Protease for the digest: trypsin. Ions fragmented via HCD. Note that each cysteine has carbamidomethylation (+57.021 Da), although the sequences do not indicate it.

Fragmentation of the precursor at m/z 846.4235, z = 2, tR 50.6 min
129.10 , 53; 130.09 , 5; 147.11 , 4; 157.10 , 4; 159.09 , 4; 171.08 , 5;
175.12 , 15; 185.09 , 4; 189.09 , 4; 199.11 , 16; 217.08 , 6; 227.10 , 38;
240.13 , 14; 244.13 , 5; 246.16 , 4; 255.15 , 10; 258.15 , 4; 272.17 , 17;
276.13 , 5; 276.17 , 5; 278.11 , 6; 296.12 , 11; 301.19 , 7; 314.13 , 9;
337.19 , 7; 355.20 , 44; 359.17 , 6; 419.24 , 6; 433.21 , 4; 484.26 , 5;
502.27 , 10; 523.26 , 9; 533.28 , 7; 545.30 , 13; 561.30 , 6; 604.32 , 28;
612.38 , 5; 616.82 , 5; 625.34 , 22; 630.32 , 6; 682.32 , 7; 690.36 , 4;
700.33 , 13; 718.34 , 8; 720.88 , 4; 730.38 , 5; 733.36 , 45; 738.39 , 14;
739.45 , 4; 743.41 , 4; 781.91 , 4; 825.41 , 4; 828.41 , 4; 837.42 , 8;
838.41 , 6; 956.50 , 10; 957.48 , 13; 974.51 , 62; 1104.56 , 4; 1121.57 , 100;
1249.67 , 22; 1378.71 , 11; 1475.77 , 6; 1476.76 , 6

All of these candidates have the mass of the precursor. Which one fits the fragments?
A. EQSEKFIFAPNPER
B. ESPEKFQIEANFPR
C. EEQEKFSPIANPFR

B
For the b and y ions, the match counts are 2 for A, 17 for B and 5 for C.

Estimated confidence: very high, 99%
What each peak is: 1121.57 (y9) | 974.51 (y8) | 733.36 (y6) | 355.20 (int(PEK)) | 227.10 (int(PE)) | 604.32 (y5) | 1249.67 (y10) | 625.34 (y10^2) | 272.17 (y2) | 199.11 (int(PE-28)) | 175.12 (y1) | 240.13 (int(EK-18)) | 738.39 (y12^2) | 957.48 (y8-17) | 700.33 (b6-18) | 1378.71 (y11) | 296.12 (b3-18) | 255.15 (y2-17) | 502.27 (int(PEKF)) | 956.50 (y8-18) | 314.13 (b3) | 837.42 (parent-18^2) | 718.34 (b6) | 337.19 (int(PEK-18)) | 533.28 (y4) | 359.17 (int(NFP)) | 630.32 (int(PEKFQ)) | 1475.77 (y12) | 217.08 (b2) | 419.24 (y3) | 276.13 (int(FQ)) | 616.82 (y10-17^2) | 781.91 (y13^2) | 157.10 (int(SP-28)) | 743.41 (int(PEKFQI)) | 185.09 (int(SP)) | 189.09 (a2) | 258.15 (int(EK))